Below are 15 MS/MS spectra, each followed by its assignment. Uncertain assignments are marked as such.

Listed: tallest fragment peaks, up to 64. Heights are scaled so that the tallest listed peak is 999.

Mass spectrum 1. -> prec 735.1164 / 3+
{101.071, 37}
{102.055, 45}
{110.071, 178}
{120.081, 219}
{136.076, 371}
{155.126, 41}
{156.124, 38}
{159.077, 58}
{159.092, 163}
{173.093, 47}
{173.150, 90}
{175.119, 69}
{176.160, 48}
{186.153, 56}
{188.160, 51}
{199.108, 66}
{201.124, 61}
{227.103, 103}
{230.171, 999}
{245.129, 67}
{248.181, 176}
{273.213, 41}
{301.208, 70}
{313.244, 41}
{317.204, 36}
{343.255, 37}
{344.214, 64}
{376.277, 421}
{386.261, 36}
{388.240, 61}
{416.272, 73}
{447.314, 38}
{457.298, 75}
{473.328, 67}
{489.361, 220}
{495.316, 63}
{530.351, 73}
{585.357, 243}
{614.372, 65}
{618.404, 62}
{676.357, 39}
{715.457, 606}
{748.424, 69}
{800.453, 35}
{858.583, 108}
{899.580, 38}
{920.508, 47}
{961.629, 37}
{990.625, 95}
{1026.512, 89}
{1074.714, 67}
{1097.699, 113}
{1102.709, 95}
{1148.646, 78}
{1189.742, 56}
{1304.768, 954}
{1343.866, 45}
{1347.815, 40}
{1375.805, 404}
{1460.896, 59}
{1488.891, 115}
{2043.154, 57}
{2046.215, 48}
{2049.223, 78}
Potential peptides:
#1 (+229.16)-MISDAIPELK(+229.16)ASIK(+229.16), fairly high
Molecular formula: C91[13C]12H178N19[15N]3O27S; Measured neutral mass: 2202.327 Da
Peak assignments:
* 376.277 = y1
* 489.361 = y2
* 1343.866 = y8
* 676.357 = b4
* 102.055 = immonium E
* 230.171 = tag ion

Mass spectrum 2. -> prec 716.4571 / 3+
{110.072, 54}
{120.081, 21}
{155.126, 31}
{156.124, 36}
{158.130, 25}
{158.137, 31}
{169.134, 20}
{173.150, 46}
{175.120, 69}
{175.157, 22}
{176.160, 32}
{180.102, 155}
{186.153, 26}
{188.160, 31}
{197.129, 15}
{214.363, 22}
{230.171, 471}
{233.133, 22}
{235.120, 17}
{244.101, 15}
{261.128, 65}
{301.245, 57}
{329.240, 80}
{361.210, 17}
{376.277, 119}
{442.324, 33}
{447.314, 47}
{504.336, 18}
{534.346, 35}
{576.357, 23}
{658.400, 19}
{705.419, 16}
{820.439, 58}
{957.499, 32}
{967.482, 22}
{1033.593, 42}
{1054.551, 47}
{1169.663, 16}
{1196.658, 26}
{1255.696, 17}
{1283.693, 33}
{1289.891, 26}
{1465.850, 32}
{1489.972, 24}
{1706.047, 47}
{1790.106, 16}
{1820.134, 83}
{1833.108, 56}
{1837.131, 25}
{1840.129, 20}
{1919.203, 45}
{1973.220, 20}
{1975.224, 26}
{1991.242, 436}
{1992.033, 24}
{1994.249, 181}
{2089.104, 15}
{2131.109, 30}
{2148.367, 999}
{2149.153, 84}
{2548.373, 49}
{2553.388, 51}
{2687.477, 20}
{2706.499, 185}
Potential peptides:
#1 (+229.16)-VISEAEK(+229.16)AK(+229.16)QK(+229.16), fairly high
Molecular formula: C85[13C]16H175N19[15N]4O26; Measured neutral mass: 2146.349 Da
Peak assignments:
* 376.277 = y1
* 504.336 = y2
* 1289.891 = y5
* 1489.972 = y7
* 1706.047 = y9
* 329.240 = b1
* 442.324 = b2
* 658.400 = b4
* 301.245 = a1
* 230.171 = tag ion

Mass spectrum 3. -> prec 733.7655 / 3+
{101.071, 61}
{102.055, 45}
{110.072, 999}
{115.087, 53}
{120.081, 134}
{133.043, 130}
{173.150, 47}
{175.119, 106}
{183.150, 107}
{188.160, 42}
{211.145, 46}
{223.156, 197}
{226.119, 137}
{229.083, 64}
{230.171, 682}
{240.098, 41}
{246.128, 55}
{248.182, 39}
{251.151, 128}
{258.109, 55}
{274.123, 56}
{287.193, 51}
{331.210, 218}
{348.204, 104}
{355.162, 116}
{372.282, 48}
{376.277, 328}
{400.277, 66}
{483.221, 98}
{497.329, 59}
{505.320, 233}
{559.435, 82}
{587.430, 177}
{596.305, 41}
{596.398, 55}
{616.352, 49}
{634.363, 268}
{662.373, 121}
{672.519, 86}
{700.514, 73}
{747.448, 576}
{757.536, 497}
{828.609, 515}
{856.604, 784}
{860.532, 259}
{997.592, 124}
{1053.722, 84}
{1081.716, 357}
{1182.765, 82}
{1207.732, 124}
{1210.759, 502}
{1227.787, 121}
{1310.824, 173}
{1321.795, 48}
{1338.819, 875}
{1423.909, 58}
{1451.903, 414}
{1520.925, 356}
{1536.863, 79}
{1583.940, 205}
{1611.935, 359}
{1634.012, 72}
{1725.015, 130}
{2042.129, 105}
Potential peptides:
#1 (+229.16)-PVAVMAESAFSFK(+229.16)K(+229.16), low
Measured neutral mass: 2198.275 Da
Peak assignments:
* 376.277 = y1
* 497.329 = b3
* 596.398 = b4
* 102.055 = immonium E
* 120.081 = immonium F
* 230.171 = tag ion

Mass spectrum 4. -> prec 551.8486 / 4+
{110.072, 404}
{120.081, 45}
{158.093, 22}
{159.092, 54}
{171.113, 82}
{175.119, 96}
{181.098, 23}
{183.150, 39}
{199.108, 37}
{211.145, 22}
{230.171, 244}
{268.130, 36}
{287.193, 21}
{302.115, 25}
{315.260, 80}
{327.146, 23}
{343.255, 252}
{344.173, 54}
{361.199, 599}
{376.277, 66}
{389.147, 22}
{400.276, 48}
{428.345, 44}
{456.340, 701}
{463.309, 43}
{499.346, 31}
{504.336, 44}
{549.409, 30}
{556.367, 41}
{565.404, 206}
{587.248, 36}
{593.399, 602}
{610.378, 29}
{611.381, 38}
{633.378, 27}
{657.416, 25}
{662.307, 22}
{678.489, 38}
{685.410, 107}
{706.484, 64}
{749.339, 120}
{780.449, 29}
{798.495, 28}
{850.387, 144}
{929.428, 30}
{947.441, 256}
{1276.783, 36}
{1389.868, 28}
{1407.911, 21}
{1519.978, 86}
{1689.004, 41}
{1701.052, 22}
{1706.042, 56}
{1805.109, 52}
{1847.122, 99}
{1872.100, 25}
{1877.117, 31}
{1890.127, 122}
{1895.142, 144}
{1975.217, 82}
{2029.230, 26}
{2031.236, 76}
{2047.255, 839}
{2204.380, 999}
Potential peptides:
#1 (+229.16)-GLVGEIIK(+229.16)RFEQK(+229.16), fairly high
Molecular formula: C93[13C]12H177N22[15N]3O25; Measured neutral mass: 2203.365 Da
Peak assignments:
* 376.277 = y1
* 504.336 = y2
* 633.378 = y3
* 780.449 = y4
* 1519.978 = y8
* 1706.042 = y10
* 1805.109 = y11
* 287.193 = b1
* 400.276 = b2
* 499.346 = b3
* 556.367 = b4
* 685.410 = b5
* 798.495 = b6
* 1701.052 = b11
* 610.378 = b12(3+)
* 1276.783 = y6-NH3
* 1389.868 = y7-NH3
* 1689.004 = y10-NH3
* 1407.911 = b9-NH3
* 657.416 = a5
* 2204.380 = prec
* 120.081 = immonium F
* 230.171 = tag ion

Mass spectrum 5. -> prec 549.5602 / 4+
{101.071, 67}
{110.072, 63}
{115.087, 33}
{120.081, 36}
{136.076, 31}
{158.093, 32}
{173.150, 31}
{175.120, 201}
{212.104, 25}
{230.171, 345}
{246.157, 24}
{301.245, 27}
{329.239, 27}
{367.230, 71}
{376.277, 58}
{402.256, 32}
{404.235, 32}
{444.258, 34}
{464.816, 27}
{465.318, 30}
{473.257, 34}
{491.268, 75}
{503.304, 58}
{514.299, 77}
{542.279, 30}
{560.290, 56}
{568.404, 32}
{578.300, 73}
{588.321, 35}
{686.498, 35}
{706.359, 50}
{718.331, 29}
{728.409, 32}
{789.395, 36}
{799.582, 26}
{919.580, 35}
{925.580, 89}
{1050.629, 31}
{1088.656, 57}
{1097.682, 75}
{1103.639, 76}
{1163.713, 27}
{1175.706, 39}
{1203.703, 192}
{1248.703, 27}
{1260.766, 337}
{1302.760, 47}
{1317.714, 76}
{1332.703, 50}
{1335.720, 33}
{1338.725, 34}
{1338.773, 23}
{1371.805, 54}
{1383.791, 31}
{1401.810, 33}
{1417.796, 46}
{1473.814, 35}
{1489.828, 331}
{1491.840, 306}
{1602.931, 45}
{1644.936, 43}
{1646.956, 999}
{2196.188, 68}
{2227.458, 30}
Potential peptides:
#1 (+229.16)-SSSSQTQPLK(+229.16)VQYQR, high
Molecular formula: C89[13C]8H161N25[15N]2O30; Measured neutral mass: 2194.212 Da
Peak assignments:
* 175.120 = y1
* 1050.629 = y6
* 1163.713 = y7
* 1260.766 = y8
* 404.235 = b2
* 491.268 = b3
* 578.300 = b4
* 706.359 = b5
* 158.093 = y1-NH3
* 1371.805 = y9-NH3
* 473.257 = b3-H2O
* 560.290 = b4-H2O
* 789.395 = b6-H2O
* 568.404 = int PLK(+229.16)
* 101.071 = immonium Q
* 136.076 = immonium Y
* 230.171 = tag ion

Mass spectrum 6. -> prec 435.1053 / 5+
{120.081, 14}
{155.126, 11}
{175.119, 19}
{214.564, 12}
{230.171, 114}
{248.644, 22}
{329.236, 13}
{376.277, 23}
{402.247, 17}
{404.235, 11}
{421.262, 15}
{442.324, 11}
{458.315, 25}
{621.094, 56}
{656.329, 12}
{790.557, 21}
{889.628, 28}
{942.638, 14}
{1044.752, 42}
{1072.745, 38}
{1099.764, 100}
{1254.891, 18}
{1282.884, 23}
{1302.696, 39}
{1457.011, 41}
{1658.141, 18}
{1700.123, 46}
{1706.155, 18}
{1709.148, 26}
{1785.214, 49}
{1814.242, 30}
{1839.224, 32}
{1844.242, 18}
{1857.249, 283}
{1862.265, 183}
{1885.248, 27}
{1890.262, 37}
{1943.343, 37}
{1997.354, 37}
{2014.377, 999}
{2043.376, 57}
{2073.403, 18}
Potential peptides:
#1 (+229.16)-QK(+229.16)K(+229.16)PLVGK(+229.16)K(+229.16), fairly high
Molecular formula: C87[13C]20H188N19[15N]5O21; Measured neutral mass: 2170.490 Da
Peak assignments:
* 376.277 = y1
* 790.557 = y3
* 889.628 = y4
* 1099.764 = y6
* 1457.011 = y7
* 1072.745 = b3
* 1282.884 = b5
* 1044.752 = a3
* 1254.891 = a5
* 230.171 = tag ion

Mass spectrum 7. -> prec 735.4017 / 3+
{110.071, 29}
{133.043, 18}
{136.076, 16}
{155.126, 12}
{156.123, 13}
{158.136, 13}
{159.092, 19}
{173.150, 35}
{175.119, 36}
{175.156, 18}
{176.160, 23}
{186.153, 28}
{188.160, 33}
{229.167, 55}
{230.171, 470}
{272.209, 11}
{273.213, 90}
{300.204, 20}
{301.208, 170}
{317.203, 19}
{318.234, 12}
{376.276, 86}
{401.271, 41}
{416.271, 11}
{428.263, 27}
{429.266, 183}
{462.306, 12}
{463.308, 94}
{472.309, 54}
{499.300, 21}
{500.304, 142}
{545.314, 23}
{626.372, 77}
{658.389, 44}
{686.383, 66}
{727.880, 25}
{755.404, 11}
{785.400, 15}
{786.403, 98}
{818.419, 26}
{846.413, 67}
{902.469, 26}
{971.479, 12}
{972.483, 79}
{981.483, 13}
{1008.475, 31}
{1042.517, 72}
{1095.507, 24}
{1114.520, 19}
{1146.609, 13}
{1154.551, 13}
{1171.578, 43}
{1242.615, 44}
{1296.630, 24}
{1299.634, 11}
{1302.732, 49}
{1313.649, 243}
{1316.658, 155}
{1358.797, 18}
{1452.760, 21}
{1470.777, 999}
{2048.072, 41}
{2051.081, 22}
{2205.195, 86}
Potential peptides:
#1 (+229.16)-SVELEDVK(+229.16)FHQC(+57.02)VR, fairly high
Molecular formula: C91[13C]8H160N24[15N]2O28S; Measured neutral mass: 2203.183 Da
Peak assignments:
* 175.119 = y1
* 846.413 = y6
* 1302.732 = y8
* 317.203 = b1
* 416.271 = b2
* 545.314 = b3
* 902.469 = b6
* 1358.797 = b8
* 110.071 = immonium H
* 133.043 = immonium C(cam)
* 230.171 = tag ion

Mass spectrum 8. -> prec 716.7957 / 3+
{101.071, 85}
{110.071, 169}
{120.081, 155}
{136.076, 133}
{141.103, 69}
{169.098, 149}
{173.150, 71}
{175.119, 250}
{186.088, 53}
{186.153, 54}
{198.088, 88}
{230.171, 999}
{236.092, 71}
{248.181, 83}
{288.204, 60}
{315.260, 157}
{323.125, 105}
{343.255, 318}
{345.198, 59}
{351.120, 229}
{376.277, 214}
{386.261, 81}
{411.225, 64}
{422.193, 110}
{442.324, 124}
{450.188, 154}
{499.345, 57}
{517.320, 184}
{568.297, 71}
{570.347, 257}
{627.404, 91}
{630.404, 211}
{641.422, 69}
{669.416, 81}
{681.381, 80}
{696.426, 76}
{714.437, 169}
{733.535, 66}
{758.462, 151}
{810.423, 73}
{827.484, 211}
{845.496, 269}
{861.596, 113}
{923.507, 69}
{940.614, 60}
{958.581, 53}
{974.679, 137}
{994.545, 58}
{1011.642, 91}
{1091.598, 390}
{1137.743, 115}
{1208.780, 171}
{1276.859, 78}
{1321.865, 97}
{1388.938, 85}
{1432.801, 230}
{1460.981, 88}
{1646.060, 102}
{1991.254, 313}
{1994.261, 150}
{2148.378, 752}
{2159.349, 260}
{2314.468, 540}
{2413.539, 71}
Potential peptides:
#1 (+229.16)-LVGQSIIAYLQK(+229.16)K(+229.16), high
Molecular formula: C92[13C]12H177N20[15N]3O24; Measured neutral mass: 2147.365 Da
Peak assignments:
* 376.277 = y1
* 733.535 = y2
* 861.596 = y3
* 974.679 = y4
* 1137.743 = y5
* 1208.780 = y6
* 1321.865 = y7
* 343.255 = b1
* 442.324 = b2
* 499.345 = b3
* 627.404 = b4
* 714.437 = b5
* 1011.642 = b8
* 696.426 = b5-H2O
* 315.260 = a1
* 2148.378 = prec
* 101.071 = immonium Q
* 136.076 = immonium Y
* 230.171 = tag ion

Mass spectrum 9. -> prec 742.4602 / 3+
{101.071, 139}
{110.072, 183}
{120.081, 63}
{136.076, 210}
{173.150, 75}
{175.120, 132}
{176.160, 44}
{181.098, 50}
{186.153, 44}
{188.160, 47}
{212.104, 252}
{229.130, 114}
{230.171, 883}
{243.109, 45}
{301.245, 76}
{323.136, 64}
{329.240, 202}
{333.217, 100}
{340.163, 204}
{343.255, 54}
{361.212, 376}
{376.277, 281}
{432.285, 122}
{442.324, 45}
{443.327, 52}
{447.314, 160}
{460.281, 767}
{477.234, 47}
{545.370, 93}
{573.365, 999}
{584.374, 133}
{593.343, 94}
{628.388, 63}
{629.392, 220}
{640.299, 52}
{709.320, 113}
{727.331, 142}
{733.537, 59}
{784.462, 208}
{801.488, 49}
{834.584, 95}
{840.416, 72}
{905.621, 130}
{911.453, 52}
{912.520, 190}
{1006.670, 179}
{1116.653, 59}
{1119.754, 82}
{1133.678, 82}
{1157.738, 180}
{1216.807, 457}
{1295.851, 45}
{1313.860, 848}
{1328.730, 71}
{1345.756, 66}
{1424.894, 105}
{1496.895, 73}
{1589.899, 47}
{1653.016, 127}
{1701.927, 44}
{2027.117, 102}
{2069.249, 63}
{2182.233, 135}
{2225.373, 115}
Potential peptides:
#1 (+229.16)-MVIPNQPPLTATK(+229.16)K(+229.16), high
Molecular formula: C93[13C]12H180N21[15N]3O25S; Measured neutral mass: 2224.359 Da
Peak assignments:
* 376.277 = y1
* 733.537 = y2
* 834.584 = y3
* 905.621 = y4
* 1006.670 = y5
* 1119.754 = y6
* 1216.807 = y7
* 1313.860 = y8
* 1653.016 = y11
* 361.212 = b1
* 460.281 = b2
* 573.365 = b3
* 784.462 = b5
* 912.520 = b6
* 1295.851 = y8-H2O
* 1424.894 = y9-NH3
* 333.217 = a1
* 432.285 = a2
* 545.370 = a3
* 2225.373 = prec
* 212.104 = int PN
* 243.109 = int NQ
* 340.163 = int PNQ
* 101.071 = immonium Q
* 230.171 = tag ion

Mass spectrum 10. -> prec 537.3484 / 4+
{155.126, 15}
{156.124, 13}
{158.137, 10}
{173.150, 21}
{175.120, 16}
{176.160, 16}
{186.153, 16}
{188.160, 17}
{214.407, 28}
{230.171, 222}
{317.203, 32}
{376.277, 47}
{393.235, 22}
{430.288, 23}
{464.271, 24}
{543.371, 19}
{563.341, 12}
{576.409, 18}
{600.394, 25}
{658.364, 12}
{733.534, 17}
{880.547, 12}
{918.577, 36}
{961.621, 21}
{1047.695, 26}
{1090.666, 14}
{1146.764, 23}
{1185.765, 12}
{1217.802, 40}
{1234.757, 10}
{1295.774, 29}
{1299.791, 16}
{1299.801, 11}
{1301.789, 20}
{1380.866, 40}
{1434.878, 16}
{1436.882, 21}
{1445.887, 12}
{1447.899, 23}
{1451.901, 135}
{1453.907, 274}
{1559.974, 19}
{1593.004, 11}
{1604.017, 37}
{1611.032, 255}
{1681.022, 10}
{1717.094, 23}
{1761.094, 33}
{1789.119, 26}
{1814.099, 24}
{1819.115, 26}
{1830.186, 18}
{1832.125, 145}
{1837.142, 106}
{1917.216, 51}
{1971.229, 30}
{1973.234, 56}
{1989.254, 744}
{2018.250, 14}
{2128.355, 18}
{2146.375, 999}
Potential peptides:
#1 (+229.16)-SLLGVK(+229.16)ENNK(+229.16)K(+229.16), fairly high
Molecular formula: C85[13C]16H176N20[15N]4O25; Measured neutral mass: 2145.364 Da
Peak assignments:
* 376.277 = y1
* 733.534 = y2
* 961.621 = y4
* 1090.666 = y5
* 1604.017 = y8
* 1717.094 = y9
* 1830.186 = y10
* 317.203 = b1
* 430.288 = b2
* 543.371 = b3
* 600.394 = b4
* 1185.765 = b7
* 1299.801 = b8
* 2146.375 = prec
* 230.171 = tag ion

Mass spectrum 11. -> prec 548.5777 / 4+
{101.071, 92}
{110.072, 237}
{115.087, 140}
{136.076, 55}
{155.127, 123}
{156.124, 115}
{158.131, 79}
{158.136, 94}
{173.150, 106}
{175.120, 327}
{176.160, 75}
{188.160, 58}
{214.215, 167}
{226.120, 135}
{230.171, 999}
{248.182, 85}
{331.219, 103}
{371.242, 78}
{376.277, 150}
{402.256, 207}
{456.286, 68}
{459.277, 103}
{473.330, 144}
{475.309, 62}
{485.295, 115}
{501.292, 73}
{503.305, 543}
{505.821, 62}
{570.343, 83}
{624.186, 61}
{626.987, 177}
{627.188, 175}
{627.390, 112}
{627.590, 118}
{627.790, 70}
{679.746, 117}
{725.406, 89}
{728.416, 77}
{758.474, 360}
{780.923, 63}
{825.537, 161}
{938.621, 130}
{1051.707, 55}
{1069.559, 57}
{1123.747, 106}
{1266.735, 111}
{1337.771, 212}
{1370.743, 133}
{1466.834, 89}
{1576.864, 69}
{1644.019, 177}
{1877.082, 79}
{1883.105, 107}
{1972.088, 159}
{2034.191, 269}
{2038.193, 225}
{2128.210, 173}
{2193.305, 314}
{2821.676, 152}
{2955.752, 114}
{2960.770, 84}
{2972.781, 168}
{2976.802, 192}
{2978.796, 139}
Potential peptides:
#1 (+229.16)-THK(+229.16)IIAPANMERPVR, fairly high
Molecular formula: C91[13C]8H169N27[15N]2O24S; Measured neutral mass: 2190.282 Da
Peak assignments:
* 175.120 = y1
* 371.242 = y3
* 1069.559 = y9
* 331.219 = b1
* 825.537 = b3
* 938.621 = b4
* 1051.707 = b5
* 110.072 = immonium H
* 230.171 = tag ion

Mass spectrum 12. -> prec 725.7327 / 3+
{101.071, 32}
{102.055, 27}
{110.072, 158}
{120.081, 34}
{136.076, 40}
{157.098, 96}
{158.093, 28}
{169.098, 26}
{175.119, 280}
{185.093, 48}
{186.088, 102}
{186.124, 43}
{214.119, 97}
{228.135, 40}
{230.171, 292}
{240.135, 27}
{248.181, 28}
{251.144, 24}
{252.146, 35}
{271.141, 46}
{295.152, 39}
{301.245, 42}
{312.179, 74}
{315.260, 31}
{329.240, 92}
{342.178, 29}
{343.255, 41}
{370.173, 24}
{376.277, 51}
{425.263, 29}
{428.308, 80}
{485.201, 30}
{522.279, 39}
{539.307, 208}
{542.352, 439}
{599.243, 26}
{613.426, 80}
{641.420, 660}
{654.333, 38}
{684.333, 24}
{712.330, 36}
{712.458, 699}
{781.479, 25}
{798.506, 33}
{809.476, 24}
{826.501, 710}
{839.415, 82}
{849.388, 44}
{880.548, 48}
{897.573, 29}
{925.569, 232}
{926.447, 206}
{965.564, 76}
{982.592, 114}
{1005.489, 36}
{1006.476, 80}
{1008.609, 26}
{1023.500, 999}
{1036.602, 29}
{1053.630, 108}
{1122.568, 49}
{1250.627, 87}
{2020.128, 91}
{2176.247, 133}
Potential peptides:
#1 (+229.16)-VVNVANVGAVPSGQDNIHR, high
Molecular formula: C90[13C]4H156N29[15N]O29; Measured neutral mass: 2174.176 Da
Peak assignments:
* 175.119 = y1
* 312.179 = y2
* 425.263 = y3
* 539.307 = y4
* 654.333 = y5
* 839.415 = y7
* 926.447 = y8
* 1023.500 = y9
* 1122.568 = y10
* 1250.627 = y12
* 329.240 = b1
* 428.308 = b2
* 542.352 = b3
* 641.420 = b4
* 712.458 = b5
* 826.501 = b6
* 925.569 = b7
* 982.592 = b8
* 1053.630 = b9
* 158.093 = y1-NH3
* 295.152 = y2-NH3
* 522.279 = y4-NH3
* 1005.489 = y9-H2O
* 1006.476 = y9-NH3
* 809.476 = b6-NH3
* 965.564 = b8-NH3
* 1036.602 = b9-NH3
* 301.245 = a1
* 613.426 = a4
* 798.506 = a6
* 897.573 = a7
* 157.098 = int VG
* 185.093 = int PS
* 186.088 = int AN
* 186.124 = int VN-CO
* 214.119 = int VN
* 228.135 = int NI
* 271.141 = int NVG
* 342.178 = int ANVG
* 370.173 = int PSGQ
* 485.201 = int PSGQD
* 599.243 = int PSGQDN
* 101.071 = immonium Q
* 110.072 = immonium H
* 230.171 = tag ion

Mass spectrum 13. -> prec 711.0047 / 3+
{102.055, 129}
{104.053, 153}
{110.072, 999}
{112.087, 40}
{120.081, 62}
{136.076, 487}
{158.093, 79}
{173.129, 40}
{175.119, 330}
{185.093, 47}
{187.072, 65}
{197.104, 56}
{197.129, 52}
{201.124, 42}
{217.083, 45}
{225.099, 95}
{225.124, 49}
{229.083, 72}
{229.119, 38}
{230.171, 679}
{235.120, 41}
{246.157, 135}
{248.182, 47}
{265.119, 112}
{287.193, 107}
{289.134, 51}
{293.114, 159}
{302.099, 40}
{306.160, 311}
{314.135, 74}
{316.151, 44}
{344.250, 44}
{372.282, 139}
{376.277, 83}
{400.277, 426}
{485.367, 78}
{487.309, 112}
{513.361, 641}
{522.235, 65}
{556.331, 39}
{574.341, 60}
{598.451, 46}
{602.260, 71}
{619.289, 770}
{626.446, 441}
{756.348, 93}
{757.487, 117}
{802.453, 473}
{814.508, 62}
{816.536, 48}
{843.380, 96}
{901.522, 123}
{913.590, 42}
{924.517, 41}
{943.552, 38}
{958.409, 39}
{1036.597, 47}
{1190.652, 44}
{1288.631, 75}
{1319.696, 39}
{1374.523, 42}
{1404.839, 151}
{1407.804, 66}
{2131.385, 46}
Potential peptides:
#1 (+229.16)-GIIIMGEDDDSHPSEMR, high
Molecular formula: C85[13C]4H144N23[15N]O32S2; Measured neutral mass: 2129.992 Da
Peak assignments:
* 175.119 = y1
* 306.160 = y2
* 522.235 = y4
* 619.289 = y5
* 756.348 = y6
* 843.380 = y7
* 958.409 = y8
* 1374.523 = y12
* 287.193 = b1
* 400.277 = b2
* 513.361 = b3
* 626.446 = b4
* 757.487 = b5
* 814.508 = b6
* 943.552 = b7
* 1288.631 = b10
* 158.093 = y1-NH3
* 289.134 = y2-NH3
* 602.260 = y5-NH3
* 372.282 = a2
* 485.367 = a3
* 598.451 = a4
* 185.093 = int PS
* 187.072 = int GE
* 197.104 = int SH-CO
* 217.083 = int SE
* 225.099 = int SH
* 235.120 = int HP
* 302.099 = int GED
* 314.135 = int PSE
* 102.055 = immonium E
* 104.053 = immonium M
* 110.072 = immonium H
* 112.087 = immonium R-NH3
* 230.171 = tag ion

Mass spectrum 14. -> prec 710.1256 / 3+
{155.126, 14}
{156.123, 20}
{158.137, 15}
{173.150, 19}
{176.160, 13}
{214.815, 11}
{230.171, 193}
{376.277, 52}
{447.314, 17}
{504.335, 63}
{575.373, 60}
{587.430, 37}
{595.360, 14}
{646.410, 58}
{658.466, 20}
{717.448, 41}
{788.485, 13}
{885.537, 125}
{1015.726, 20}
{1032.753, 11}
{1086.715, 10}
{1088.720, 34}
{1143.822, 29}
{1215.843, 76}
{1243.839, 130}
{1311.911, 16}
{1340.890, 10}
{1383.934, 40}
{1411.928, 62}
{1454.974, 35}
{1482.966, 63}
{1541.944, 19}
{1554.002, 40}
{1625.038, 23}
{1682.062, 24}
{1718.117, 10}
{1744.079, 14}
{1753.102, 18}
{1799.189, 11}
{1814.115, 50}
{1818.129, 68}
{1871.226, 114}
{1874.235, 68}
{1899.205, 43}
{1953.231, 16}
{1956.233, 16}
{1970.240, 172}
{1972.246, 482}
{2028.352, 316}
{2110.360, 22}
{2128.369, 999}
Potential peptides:
#1 (+229.16)-K(+229.16)AAPVPSK(+229.16)SQAK(+229.16), fairly high
Molecular formula: C85[13C]16H174N20[15N]4O24; Measured neutral mass: 2127.355 Da
Peak assignments:
* 376.277 = y1
* 447.314 = y2
* 575.373 = y3
* 1541.944 = y11
* 587.430 = b1
* 658.466 = b2
* 1554.002 = b9
* 1682.062 = b10
* 1753.102 = b11
* 2128.369 = prec
* 230.171 = tag ion

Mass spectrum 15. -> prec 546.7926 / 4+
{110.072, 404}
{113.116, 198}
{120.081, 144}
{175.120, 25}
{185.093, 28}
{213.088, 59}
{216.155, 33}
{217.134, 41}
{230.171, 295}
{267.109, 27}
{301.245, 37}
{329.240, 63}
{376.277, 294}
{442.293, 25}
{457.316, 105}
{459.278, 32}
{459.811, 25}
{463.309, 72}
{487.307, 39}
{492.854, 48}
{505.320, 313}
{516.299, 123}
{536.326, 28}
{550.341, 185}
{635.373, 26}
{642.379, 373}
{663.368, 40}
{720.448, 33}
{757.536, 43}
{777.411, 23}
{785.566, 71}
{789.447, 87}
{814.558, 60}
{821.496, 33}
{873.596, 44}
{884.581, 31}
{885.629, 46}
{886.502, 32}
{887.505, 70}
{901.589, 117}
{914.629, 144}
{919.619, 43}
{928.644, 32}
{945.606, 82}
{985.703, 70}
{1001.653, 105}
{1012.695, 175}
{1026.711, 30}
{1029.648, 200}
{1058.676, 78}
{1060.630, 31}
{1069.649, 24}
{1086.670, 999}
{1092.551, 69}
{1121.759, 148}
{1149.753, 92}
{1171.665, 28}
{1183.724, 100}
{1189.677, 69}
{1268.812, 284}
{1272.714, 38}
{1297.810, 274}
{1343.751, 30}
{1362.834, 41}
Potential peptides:
#1 (+229.16)-AASGFNAM(+15.99)EDAQTLRK(+229.16), fairly high
Molecular formula: C87[13C]8H156N24[15N]2O30S; Measured neutral mass: 2183.141 Da
Peak assignments:
* 376.277 = y1
* 945.606 = y6
* 1060.630 = y7
* 1189.677 = y8
* 459.278 = b3
* 516.299 = b4
* 663.368 = b5
* 777.411 = b6
* 1171.665 = y8-H2O
* 1272.714 = y9-CH4SO
* 1343.751 = y10-CH4SO
* 635.373 = a5
* 120.081 = immonium F
* 230.171 = tag ion

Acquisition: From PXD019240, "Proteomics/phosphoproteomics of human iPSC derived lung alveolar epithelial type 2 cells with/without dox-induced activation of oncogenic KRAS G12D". The specimen is from Homo sapiens. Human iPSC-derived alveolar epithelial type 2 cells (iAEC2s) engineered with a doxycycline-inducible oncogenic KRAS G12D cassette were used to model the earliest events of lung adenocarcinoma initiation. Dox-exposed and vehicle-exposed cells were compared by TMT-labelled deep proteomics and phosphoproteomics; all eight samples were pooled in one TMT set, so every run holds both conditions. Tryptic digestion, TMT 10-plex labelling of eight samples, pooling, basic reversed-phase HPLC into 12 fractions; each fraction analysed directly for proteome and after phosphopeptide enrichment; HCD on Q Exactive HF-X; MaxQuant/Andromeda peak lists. Peptides were generated by digestion with trypsin. Instrument used: Q Exactive HF-X. Fragment peaks have been charge-reduced to 1+ wherever their charge could be determined.